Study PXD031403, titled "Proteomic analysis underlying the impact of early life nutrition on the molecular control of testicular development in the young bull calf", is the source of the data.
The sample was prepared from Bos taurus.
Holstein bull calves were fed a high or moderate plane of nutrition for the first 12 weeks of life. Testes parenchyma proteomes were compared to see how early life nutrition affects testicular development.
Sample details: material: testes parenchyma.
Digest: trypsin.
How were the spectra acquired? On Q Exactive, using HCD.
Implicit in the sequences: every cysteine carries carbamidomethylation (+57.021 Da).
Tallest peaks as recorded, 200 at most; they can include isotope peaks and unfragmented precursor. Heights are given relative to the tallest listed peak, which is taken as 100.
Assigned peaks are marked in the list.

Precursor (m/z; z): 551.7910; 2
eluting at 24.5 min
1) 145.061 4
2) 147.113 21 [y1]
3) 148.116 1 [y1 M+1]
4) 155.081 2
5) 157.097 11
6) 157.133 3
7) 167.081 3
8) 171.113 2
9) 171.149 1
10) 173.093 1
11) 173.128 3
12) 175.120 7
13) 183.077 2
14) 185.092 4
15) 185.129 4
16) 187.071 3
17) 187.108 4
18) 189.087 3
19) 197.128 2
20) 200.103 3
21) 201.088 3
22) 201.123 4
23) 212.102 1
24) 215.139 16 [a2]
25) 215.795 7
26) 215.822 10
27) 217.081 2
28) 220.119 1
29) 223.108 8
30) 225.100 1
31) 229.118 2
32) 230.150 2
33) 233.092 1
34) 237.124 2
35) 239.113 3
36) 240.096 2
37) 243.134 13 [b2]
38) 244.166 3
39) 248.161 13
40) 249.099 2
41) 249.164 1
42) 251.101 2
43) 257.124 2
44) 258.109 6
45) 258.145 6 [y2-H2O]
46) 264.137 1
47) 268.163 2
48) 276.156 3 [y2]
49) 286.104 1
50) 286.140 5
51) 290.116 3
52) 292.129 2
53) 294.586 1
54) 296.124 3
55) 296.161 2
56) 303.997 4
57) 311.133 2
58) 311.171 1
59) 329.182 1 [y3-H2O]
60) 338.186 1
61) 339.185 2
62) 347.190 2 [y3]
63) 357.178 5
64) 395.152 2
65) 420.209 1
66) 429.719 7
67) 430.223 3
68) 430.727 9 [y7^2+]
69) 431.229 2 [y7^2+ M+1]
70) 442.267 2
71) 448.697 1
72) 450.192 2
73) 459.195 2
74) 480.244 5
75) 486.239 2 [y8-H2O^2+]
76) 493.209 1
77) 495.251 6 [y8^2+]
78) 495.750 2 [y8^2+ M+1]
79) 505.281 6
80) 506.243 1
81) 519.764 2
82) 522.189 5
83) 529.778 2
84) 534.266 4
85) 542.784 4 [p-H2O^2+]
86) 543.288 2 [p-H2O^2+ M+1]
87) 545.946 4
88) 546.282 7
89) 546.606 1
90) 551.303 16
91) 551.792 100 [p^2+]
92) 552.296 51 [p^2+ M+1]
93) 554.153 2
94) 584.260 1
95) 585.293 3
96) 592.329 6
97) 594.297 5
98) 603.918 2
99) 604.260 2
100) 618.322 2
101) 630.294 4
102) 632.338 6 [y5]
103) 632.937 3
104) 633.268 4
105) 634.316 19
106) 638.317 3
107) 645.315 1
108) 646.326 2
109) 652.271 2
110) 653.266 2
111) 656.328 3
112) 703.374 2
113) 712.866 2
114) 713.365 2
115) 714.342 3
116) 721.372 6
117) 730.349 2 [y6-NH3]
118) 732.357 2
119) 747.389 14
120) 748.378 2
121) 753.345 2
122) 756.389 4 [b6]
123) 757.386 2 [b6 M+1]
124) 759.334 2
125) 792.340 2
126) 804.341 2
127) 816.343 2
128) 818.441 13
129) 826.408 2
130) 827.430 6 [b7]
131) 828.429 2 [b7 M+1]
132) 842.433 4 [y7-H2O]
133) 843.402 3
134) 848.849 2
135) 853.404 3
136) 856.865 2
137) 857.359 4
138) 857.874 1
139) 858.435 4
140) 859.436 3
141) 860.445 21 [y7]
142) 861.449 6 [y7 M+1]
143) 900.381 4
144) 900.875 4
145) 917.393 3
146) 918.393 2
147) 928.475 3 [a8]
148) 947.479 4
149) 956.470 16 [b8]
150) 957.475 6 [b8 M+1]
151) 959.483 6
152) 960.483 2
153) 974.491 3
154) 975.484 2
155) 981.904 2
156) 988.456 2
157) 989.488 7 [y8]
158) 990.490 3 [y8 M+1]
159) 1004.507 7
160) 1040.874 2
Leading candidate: LEIDREAEK - 0.99
Mods: none
Monoisotopic mass: 1101.5666 Da
Mass error: +0.8 ppm
Matched intensity: 43%
Cleavages seen: 6 of 8
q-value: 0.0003
Order taken from the database: I3-D4, R5-E6